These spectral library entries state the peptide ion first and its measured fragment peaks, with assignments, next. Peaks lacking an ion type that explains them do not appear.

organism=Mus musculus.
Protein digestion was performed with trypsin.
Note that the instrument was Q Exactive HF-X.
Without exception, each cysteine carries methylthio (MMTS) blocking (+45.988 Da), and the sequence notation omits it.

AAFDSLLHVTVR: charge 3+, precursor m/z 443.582
110.0718   24 Imm-H
115.0869   72 a2
120.0813   100 Imm-F
143.0817   33 b2
175.1196   22 y1
263.1033   17 internal FD
306.1858   22 y5(2+)
362.7263   21 y6(2+)
474.3038   24 y4
520.2991   33 y9(2+)
611.3626   71 y5
724.4464   27 y6
Probability correct: 0.99